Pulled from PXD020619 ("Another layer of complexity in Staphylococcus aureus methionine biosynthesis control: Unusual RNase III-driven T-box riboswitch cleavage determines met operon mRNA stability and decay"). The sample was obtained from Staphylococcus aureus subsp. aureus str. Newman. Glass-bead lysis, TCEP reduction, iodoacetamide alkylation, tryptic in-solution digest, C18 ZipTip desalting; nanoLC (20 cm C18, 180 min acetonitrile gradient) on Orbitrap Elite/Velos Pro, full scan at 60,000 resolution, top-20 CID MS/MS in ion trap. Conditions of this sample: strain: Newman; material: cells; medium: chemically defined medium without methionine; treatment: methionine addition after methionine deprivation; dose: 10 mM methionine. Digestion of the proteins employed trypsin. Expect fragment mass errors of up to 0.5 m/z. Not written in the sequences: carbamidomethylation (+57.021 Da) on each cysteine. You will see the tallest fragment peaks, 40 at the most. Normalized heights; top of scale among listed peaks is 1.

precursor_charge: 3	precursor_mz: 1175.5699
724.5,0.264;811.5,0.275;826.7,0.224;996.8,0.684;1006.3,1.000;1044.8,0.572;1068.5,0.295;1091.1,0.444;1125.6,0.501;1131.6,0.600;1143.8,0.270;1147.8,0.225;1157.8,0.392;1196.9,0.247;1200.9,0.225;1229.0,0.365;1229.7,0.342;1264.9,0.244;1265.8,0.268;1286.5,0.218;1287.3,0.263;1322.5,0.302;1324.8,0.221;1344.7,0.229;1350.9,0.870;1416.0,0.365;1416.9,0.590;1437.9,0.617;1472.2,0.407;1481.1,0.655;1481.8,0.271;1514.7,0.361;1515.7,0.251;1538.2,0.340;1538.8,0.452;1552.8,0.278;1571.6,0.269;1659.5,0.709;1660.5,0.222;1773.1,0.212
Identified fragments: y6 724.5, y7 811.5, y9 996.8, y10 1125.6, y11 1196.9, y12 1324.8, y13 1437.9, y14 1552.8, y16 1773.1, y18^2+ 1006.3, y20^2+ 1091.1, y21^2+ 1147.8, y22^2+ 1229.0, y23^2+ 1286.5, y24^2+ 1322.5, y25^2+ 1350.9, y26^2+ 1416.0, y27^2+ 1481.1, y28^2+ 1538.2, y30^2+ 1659.5, b10 1068.5, b12 1344.7, b14 1514.7, b15^2+ 826.7, b19^2+ 1044.8, b22^2+ 1200.9, b23^2+ 1264.9, b14 iso1 1515.7
Ranked matches:
1. AK(+8.01)ELDEMGADYIAVHTGYDLQAEGQSPLESLR(+10.01) 0.99
Chemical formula: C139[13C]12H236N34[15N]6O54S; Precursor error: -0.5 ppm; Explained intensity: 72%; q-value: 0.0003; Protein match: 3-hexulose-6-phosphate synthase (SAV0570, Q99W39); Species: Staphylococcus aureus; Observed mass: 3523.688 Da